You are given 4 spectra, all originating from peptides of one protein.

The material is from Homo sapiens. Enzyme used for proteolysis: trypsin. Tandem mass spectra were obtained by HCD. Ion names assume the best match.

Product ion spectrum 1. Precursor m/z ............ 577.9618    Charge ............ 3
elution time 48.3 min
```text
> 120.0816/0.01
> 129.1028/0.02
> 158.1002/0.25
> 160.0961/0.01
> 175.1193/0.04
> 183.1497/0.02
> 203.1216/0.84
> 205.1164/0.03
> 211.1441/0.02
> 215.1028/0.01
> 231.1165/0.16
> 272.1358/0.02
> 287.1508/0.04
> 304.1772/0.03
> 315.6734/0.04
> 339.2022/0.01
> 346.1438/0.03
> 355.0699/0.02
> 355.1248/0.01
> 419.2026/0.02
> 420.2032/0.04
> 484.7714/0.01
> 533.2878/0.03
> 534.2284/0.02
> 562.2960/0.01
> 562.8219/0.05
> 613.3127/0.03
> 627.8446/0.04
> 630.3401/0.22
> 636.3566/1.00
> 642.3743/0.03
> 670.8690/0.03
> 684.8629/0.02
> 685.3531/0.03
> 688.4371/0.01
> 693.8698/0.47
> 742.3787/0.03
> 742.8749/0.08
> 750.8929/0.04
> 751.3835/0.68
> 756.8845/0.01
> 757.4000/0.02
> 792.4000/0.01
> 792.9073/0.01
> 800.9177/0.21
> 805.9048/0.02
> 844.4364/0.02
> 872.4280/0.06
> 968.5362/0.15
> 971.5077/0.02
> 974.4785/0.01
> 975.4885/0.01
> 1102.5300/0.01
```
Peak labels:
175.1193 y1 +R
420.2032 y3 +MN
533.2878 y4 +L
630.3401 y5 +P
315.6734 y5++
968.5362 y8 +PLQ
484.7714 y8++
562.8219 y9++ +R
636.3566 y10++ +F
693.8698 y11++ +N(deam)
751.3835 y12++ +D
800.9177 y13++ +V
231.1165 b2 +MV
346.1438 b3 +D
974.4785 b8
1102.5300 b9 +Q
272.1358 y2-NH3
613.3127 y5-NH3
627.8446 y10-NH3++
685.3531 y11-NH3++
742.3787 y12-H2O++
742.8749 y12-NH3++
792.4000 y13-NH3++
203.1216 a2
183.1497 int PL-CO
211.1441 int PL
215.1028 int VD
304.1772 int FR
339.2022 int PLQ
419.2026 int N(deam)FR
534.2284 int DN(deam)FR
120.0816 immonium F
792.9073 y13-NH3++ isotope
975.4885 b8 isotope
First choice: MVDN(deam)FRPLQPLMNR
Confidence in the match: very strong, 99%

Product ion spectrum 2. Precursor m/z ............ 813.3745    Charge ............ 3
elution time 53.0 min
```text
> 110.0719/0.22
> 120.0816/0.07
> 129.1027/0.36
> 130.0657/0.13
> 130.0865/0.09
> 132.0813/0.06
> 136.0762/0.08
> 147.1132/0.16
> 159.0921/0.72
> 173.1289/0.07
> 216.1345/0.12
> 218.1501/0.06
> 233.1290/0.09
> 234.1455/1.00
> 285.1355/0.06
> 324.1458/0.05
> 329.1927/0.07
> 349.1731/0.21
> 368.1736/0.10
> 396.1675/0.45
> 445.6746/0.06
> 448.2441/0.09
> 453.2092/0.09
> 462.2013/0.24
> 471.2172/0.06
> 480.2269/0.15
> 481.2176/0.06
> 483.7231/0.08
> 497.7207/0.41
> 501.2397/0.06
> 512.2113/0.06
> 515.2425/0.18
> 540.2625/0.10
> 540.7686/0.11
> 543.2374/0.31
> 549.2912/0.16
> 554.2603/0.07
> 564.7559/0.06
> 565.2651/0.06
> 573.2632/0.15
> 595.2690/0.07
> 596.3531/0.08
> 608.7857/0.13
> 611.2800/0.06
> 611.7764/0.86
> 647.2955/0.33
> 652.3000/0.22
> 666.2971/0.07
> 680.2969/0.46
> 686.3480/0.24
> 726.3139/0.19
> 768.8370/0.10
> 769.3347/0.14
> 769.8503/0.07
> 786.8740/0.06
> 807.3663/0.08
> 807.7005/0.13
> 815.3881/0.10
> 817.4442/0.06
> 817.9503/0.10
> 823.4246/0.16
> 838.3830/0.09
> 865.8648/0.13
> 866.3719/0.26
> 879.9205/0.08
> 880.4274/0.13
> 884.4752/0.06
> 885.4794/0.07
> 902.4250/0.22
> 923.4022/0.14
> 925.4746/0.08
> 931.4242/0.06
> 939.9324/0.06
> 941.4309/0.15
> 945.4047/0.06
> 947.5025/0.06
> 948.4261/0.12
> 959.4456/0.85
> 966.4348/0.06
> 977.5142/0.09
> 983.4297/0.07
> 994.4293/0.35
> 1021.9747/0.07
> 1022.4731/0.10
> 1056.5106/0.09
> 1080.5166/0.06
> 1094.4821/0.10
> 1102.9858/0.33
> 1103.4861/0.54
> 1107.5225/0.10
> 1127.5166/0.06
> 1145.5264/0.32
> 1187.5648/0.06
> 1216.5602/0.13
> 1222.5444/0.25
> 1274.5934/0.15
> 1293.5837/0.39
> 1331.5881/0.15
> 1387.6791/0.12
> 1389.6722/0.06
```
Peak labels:
147.1132 y1 +K
234.1455 y2 +S
349.1731 y3 +D
448.2441 y4 +V
549.2912 y5 +T
686.3480 y6 +H
815.3881 y7 +E
902.4250 y8 +S
959.4456 y9 +G
480.2269 y9++
1145.5264 y10 +W
573.2632 y10++
1216.5602 y11 +A
608.7857 y11++
1331.5881 y12 +D
666.2971 y12++
786.8740 y15++ +GAI
1021.9747 y18++ +FHW
396.1675 b3 +(pyro)-QFH
543.2374 b4 +F
680.2969 b5 +H
866.3719 b6 +W
923.4022 b7 +G
462.2013 b7++
994.4293 b8 +A
497.7207 b8++
1107.5225 b9 +I
554.2603 b9++
1222.5444 b10 +D
611.7764 b10++
1293.5837 b11 +A
647.2955 b11++
945.4047 b16++
1102.9858 b19++ +TVD
129.1027 y1-H2O
130.0865 y1-NH3
216.1345 y2-H2O
941.4309 y9-H2O
471.2172 y9-H2O++
1127.5166 y10-H2O
564.7559 y10-NH3++
939.9324 y17-NH3++
1094.4821 b19-NH3++
368.1736 a3
515.2425 a4
652.3000 a5
838.3830 a6
966.4348 a8
807.3663 prec-H2O+++
807.7005 prec-NH3+++
285.1355 int FH
324.1458 int HW
453.2092 int HTVD
110.0719 immonium H
120.0816 immonium F
159.0921 immonium W
1022.4731 y18++ isotope
1103.4861 b19++ isotope
First choice: (pyro)-QFHFHWGAIDAWGSEHTVDSK
Confidence in the match: very strong, 99%

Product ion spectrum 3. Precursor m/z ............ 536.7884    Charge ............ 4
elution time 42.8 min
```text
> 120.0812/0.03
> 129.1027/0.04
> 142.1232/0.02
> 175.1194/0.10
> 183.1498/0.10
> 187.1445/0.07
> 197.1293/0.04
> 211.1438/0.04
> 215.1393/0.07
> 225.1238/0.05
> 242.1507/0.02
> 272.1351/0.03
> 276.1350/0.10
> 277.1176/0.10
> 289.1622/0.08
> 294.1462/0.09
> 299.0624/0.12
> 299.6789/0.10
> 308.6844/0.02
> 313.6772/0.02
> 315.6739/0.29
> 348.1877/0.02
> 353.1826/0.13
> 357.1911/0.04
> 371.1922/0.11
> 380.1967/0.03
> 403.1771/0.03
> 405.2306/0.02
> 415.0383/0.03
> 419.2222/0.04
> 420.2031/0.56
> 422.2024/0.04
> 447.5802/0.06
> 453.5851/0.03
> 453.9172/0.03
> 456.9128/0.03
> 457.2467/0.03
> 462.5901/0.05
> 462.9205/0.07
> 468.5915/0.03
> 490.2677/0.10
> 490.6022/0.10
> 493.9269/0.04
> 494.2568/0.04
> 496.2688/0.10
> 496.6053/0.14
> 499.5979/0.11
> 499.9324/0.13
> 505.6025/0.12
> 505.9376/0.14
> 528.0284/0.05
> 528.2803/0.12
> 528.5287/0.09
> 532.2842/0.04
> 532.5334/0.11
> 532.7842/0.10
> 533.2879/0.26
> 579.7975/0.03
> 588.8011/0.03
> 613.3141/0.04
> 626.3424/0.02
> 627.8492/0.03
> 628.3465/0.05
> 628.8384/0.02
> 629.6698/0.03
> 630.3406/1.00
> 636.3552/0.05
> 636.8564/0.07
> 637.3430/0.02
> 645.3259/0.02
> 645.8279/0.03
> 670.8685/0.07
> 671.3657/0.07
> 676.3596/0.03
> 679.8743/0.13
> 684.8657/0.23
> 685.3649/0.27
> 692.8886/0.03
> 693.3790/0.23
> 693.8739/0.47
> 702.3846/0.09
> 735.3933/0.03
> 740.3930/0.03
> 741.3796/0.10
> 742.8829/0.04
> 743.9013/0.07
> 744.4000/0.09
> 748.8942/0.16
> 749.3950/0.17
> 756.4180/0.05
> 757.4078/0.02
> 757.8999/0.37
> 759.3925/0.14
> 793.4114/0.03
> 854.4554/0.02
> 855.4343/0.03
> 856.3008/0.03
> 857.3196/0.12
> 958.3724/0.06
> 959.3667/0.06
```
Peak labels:
175.1194 y1 +R
289.1622 y2 +N
420.2031 y3 +M
533.2879 y4 +L
630.3406 y5 +P
315.6739 y5++
636.3552 y10++
693.3790 y11++ +N
462.5901 y11+++
629.6698 y15+++
380.1967 b6++
588.8011 b9++ +NFR
693.8739 b11++ +PL
462.9205 b11+++
757.8999 b12++ +Q
505.6025 b12+++
272.1351 y2-NH3
403.1771 y3-NH3
613.3141 y5-NH3
854.4554 y7-NH3
627.8492 y10-NH3++
626.3424 b5-H2O
313.6772 b5-H2O++
741.3796 b6-H2O
371.1922 b6-H2O++
579.7975 b9-H2O++
684.8657 b11-H2O++
748.8942 b12-H2O++
532.2842 prec-H2O++++
532.5334 prec-NH3++++
183.1498 int PL-CO
211.1438 int PL
242.1507 int LQ
120.0812 immonium F
505.9376 b12+++ isotope
532.7842 prec-NH3++++ isotope
636.8564 y10++ isotope
685.3649 b11-H2O++ isotope
749.3950 b12-H2O++ isotope
First choice: EKRMVDNFRPLQPLMNR
Confidence in the match: very strong, 99%

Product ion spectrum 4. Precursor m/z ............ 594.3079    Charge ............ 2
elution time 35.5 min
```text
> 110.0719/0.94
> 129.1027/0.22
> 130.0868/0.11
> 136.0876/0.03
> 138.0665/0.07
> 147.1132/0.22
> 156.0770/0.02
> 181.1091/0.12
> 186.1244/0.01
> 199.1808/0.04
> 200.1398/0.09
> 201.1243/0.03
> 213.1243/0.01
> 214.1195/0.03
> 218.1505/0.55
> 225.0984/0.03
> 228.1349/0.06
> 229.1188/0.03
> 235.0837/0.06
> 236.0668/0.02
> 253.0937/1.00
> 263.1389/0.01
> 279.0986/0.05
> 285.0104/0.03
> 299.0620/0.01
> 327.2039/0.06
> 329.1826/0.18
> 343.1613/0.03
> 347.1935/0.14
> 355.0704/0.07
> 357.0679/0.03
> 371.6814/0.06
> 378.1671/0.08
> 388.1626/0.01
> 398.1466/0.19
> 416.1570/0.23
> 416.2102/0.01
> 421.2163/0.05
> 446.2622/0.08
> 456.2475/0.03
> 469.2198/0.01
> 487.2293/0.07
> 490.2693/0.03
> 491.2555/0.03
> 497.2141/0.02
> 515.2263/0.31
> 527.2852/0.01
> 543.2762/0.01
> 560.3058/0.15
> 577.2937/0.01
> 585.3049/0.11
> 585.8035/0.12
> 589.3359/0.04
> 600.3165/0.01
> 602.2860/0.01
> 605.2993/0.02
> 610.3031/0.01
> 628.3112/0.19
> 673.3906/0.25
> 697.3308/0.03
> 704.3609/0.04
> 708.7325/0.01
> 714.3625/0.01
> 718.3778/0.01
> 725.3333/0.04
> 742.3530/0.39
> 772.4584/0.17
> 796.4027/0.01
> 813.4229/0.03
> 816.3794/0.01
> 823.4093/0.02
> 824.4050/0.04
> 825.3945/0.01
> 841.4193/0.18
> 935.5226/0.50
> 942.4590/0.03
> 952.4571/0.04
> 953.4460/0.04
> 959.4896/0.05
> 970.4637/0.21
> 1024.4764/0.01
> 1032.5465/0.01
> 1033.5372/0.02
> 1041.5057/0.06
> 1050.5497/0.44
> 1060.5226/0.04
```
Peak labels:
147.1132 y1 +K
218.1505 y2 +A
347.1935 y3 +Q(deam)
446.2622 y4 +V
560.3058 y5 +N
673.3906 y6 +L
772.4584 y7 +V
935.5226 y8 +Y
1050.5497 y9 +D
253.0937 b2 +HD
416.1570 b3 +Y
515.2263 b4 +V
628.3112 b5 +L
742.3530 b6 +N
371.6814 b6++
841.4193 b7 +V
421.2163 b7++
970.4637 b8 +Q(deam)
1041.5057 b9 +A
129.1027 y1-H2O
130.0868 y1-NH3
200.1398 y2-H2O
201.1243 y2-NH3
329.1826 y3-H2O
543.2762 y5-NH3
1032.5465 y9-H2O
235.0837 b2-H2O
398.1466 b3-H2O
497.2141 b4-H2O
610.3031 b5-H2O
725.3333 b6-NH3
823.4093 b7-H2O
952.4571 b8-H2O
953.4460 b8-NH3
1024.4764 b9-NH3
225.0984 a2
388.1626 a3
487.2293 a4
600.3165 a5
714.3625 a6
813.4229 a7
585.3049 prec-H2O++
186.1244 int NV-CO
214.1195 int NV
228.1349 int LN
229.1188 int VQ(deam)
263.1389 int YV
279.0986 int DY
327.2039 int VLN
343.1613 int NVQ(deam)
378.1671 int DYV
456.2475 int LNVQ(deam)
490.2693 int YVLN
110.0719 immonium H
585.8035 prec-H2O++ isotope
First choice: HDYVLNVQ(deam)AK
Confidence in the match: very strong, 99%

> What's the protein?
Carbonic anhydrase 5B, mitochondrial (CA5B, Q9Y2D0).

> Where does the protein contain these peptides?
QFHFHWGAIDAWGSEHTVDSK (128-148), EKRMVDNFRPLQPLMNR (274-290), MVDNFRPLQPLMNR (277-290), HDYVLNVQAK (298-307).

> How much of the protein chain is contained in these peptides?
The sequence coverage is 48 of 317 residues, equal to 15%.